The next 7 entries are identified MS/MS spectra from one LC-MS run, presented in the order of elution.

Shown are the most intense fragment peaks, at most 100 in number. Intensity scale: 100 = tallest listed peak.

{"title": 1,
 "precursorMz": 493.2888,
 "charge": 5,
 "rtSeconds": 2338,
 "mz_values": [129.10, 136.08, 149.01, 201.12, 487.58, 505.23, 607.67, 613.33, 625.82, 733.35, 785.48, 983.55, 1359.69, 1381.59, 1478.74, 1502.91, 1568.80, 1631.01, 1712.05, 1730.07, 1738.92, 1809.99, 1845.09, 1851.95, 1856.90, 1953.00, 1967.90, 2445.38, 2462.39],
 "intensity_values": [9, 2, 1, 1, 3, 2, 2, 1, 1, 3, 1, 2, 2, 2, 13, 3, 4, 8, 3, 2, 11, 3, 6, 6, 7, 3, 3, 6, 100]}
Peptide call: RKSRRKLMVIFSKVDLNTDR
Probability correct: 90%
Other possibilities: none found
What each peak is:
| m/z | ion |
|---|---|
| 505.23 | y4 |
| 733.35 | y6 |
| 1502.91 | b12 |
| 1631.01 | b13 |
| 1712.05 | b14-18 |
| 1730.07 | b14 |
| 1845.09 | b15 |
| 2462.39 | parent |

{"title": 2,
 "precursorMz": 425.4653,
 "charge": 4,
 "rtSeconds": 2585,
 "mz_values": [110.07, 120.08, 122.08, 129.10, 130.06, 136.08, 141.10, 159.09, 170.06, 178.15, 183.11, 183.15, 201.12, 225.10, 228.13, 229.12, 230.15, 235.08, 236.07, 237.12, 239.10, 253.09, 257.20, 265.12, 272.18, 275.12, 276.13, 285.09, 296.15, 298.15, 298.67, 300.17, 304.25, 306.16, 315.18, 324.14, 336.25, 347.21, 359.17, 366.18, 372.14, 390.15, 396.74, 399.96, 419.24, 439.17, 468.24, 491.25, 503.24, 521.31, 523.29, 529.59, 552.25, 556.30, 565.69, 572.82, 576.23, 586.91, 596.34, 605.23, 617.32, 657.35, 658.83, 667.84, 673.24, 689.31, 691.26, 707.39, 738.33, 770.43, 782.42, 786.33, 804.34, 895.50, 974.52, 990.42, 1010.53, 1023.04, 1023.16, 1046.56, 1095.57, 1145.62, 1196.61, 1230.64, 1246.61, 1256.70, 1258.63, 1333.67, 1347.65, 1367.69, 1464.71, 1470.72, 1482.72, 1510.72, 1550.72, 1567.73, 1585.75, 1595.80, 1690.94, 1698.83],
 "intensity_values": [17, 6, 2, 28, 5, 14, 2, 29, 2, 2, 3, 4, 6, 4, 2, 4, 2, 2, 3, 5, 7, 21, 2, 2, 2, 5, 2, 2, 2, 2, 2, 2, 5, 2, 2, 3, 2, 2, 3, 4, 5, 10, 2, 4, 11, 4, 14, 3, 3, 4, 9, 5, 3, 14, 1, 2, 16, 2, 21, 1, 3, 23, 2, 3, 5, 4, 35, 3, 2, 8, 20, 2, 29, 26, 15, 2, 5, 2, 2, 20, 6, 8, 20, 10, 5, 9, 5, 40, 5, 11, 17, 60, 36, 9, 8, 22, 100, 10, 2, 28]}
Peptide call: LDHHWDLWKKTYG
Probability correct: 99%
Other possibilities: none found
What each peak is:
| m/z | ion |
|---|---|
| 110.07 | H immonium |
| 136.08 | Y immonium |
| 159.09 | W immonium |
| 201.12 | a2 |
| 225.10 | internal DH-28 |
| 229.12 | b2 |
| 230.15 | internal KT |
| 237.12 | internal TY-28 |
| 239.10 | y2 |
| 253.09 | internal DH |
| 257.20 | internal KK |
| 265.12 | internal TY |
| 272.18 | internal LW-28 |
| 275.12 | internal HH |
| 296.15 | internal HW-28 |
| 298.67 | y5(2+) |
| 300.17 | internal LW |
| 315.18 | internal WK |
| 324.14 | internal HW |
| 366.18 | b3 |
| 390.15 | internal DHH |
| 439.17 | internal HWD |
| 468.24 | y4 |
| 503.24 | b4 |
| 521.31 | internal KKTY |
| 552.25 | b8(2+) |
| 576.23 | internal DHHW |
| 596.34 | y5 |
| 689.31 | b5 |
| 782.42 | y6 |
| 786.33 | b6-18 |
| 804.34 | b6 |
| 895.50 | y7 |
| 1010.53 | y8 |
| 1196.61 | y9 |
| 1333.67 | y10 |
| 1470.72 | y11 |
| 1567.73 | y12-18 |
| 1585.75 | y12 |
| 1698.83 | parent |

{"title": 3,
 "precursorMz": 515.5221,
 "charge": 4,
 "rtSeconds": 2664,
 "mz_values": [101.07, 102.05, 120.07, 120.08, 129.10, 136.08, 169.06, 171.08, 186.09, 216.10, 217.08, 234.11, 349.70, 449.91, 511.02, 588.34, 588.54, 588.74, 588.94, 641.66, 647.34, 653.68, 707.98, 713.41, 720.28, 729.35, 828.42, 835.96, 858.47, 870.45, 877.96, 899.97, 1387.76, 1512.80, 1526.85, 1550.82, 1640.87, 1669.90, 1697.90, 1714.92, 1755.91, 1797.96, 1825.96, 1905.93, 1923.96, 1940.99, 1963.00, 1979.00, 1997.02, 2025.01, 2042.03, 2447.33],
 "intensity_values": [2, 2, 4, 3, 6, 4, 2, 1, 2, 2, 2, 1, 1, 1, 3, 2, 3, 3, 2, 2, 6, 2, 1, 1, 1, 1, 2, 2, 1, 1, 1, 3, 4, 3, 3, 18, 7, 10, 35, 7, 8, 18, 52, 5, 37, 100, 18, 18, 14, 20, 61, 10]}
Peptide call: GQDKIRPLWRHYFQNT
Probability correct: 90%
Other possibilities: none found
What each peak is:
| m/z | ion |
|---|---|
| 101.07 | Q immonium |
| 102.05 | y1-18 |
| 120.07 | y1 |
| 120.08 | F immonium |
| 136.08 | Y immonium |
| 169.06 | b2-17 |
| 186.09 | b2 |
| 216.10 | y2-18 |
| 217.08 | y2-17 |
| 234.11 | y2 |
| 349.70 | b6(2+) |
| 511.02 | parent-18(4+) |
| 647.34 | b15(3+) |
| 1387.76 | b11 |
| 1550.82 | b12 |
| 1669.90 | a13 |
| 1697.90 | b13 |
| 1797.96 | a14 |
| 1825.96 | b14 |

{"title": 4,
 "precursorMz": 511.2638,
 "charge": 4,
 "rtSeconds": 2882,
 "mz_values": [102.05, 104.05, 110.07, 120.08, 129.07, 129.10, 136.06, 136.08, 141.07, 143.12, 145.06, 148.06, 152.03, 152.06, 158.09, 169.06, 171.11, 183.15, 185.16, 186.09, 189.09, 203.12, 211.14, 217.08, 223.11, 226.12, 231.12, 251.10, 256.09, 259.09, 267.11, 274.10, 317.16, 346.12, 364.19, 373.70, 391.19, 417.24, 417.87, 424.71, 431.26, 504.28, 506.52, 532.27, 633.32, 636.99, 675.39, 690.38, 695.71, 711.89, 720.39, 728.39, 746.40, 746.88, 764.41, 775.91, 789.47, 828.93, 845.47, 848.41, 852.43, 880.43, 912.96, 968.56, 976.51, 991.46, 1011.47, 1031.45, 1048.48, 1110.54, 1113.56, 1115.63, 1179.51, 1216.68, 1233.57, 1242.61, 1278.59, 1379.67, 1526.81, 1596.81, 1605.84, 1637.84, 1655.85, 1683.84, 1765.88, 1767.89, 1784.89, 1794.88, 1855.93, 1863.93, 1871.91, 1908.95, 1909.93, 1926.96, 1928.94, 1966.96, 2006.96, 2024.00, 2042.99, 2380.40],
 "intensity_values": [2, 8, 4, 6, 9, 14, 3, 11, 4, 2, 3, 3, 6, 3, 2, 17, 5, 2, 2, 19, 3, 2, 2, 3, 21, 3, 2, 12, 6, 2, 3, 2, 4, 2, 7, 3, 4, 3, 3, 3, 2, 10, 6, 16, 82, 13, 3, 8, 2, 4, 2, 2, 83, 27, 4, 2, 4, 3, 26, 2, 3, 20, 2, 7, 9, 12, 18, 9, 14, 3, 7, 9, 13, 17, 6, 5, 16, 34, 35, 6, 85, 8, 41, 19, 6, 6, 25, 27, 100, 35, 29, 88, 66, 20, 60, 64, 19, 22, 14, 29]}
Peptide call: IGSEEFYTFHRQLISKS
Probability correct: 99%
Other possibilities: none found
What each peak is:
| m/z | ion |
|---|---|
| 102.05 | E immonium |
| 110.07 | H immonium |
| 120.08 | F immonium |
| 136.08 | Y immonium |
| 143.12 | a2 |
| 171.11 | b2 |
| 852.43 | b14-18(2+) |
| 968.56 | y8 |
| 1115.63 | y9 |
| 1216.68 | y10 |
| 1526.81 | y12 |
| 1637.84 | y13-18 |
| 1655.85 | y13 |
| 1784.89 | y14 |
| 1871.91 | y15 |
| 1928.94 | y16 |

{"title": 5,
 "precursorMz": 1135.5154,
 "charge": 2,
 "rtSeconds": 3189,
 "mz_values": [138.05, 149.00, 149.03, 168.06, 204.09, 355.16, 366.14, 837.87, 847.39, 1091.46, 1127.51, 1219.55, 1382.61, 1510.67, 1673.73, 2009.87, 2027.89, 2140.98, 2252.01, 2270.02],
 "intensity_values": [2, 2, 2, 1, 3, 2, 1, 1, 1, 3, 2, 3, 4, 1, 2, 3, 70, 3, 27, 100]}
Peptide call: ELPGAEYQYKEDEVWEER
Probability correct: 90%
Other possibilities: none found
What each peak is:
| m/z | ion |
|---|---|
| 355.16 | internal PGAE |
| 847.39 | y6 |
| 1091.46 | y8 |
| 1219.55 | y9 |
| 1382.61 | y10 |
| 1510.67 | y11 |
| 1673.73 | y12 |
| 2009.87 | y16-18 |
| 2027.89 | y16 |
| 2140.98 | y17 |
| 2270.02 | parent |

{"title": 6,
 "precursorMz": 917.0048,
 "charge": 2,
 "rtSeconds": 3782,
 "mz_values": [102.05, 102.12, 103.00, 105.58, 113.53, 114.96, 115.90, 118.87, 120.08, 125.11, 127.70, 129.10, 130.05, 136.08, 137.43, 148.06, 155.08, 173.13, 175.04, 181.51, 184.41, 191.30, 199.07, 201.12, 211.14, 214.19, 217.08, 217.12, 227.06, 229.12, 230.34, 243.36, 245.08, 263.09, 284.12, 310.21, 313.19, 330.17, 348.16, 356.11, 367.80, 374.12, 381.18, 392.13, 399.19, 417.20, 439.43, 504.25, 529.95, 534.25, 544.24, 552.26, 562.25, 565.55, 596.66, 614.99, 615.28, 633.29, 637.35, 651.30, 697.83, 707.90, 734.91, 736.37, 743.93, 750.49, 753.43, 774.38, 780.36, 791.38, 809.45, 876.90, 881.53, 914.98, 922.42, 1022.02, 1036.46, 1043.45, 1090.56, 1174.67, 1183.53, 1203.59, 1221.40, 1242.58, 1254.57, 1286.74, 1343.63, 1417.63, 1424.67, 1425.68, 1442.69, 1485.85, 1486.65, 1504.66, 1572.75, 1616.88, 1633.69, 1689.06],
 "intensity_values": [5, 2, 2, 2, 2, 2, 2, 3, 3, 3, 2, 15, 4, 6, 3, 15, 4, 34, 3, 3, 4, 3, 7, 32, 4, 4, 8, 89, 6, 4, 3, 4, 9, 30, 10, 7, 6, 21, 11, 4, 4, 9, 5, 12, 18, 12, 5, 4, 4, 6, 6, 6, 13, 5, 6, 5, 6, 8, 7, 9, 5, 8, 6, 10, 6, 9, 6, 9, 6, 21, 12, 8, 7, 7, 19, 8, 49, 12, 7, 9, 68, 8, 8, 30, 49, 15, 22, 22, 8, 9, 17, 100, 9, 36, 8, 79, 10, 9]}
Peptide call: GPEPNQLKPLVIQAMPT
Probability correct: 95%
Other possibilities: none found
What each peak is:
| m/z | ion |
|---|---|
| 102.05 | y1-18 |
| 155.08 | b2 |
| 217.12 | y2 |
| 284.12 | b3 |
| 310.21 | internal PLV |
| 313.19 | internal IQA |
| 348.16 | y3 |
| 381.18 | b4 |
| 707.90 | b13(2+) |
| 734.91 | b14-17(2+) |
| 736.37 | b7 |
| 1286.74 | b12 |
| 1485.85 | b14 |
| 1616.88 | b15 |
Further peaks fit a co-eluting peptide: SLESYAFNMKATVEDE (2+, m/z 917.42): y1 148.06, b2 201.12, y2 263.09, b3 330.17, y3 392.13, b4 417.20, b6 651.30, y7 791.38, y8 922.42, y9 1036.46, b9 1043.45, y10 1183.53, b11 1242.58, y11 1254.57, b12 1343.63, y12 1417.63, b13 1442.69, y13 1504.66, y14 1633.69

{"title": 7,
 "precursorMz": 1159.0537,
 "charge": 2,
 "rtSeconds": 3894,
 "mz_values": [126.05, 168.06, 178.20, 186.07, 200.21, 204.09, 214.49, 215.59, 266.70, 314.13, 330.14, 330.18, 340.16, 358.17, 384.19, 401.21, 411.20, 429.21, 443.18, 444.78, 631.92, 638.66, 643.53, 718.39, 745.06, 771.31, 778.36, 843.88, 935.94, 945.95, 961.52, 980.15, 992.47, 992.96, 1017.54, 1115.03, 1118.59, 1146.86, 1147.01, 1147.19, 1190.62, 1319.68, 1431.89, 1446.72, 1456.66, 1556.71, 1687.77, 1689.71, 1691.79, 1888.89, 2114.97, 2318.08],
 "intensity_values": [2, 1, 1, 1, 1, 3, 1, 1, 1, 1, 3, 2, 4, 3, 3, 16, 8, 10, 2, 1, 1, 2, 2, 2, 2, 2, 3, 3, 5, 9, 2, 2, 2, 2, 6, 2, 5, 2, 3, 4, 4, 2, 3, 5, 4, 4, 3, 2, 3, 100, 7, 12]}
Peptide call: ASGGGVPTDEEQATGLEREVMLA
Probability correct: 90%
Other possibilities: none found
What each peak is:
| m/z | ion |
|---|---|
| 314.13 | internal PTD |
| 330.14 | b5 |
| 358.17 | internal QATG |
| 401.21 | a6 |
| 411.20 | b6-18 |
| 429.21 | b6 |
| 443.18 | internal PTDE |
| 718.39 | y6 |
| 935.94 | y17-18(2+) |
| 992.47 | b20(2+) |
| 1017.54 | y9 |
| 1115.03 | y22-17(2+) |
| 1118.59 | y10 |
| 1446.72 | y13 |
| 1888.89 | y17 |
| 2114.97 | b21 |

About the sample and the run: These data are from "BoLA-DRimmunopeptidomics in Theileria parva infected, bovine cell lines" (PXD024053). Source species: Bos taurus. Immunopeptidomics of Theileria parva-infected bovine lymphocyte cell lines with defined BoLA genotypes, to identify parasite peptides presented by BoLA-I and BoLA-DR as candidate T-cell antigens. These runs hold BoLA-DR (ILA-21) eluted peptides from individual cell lines, split into pooled odd and even HPLC fractions. Digestion enzyme: none used.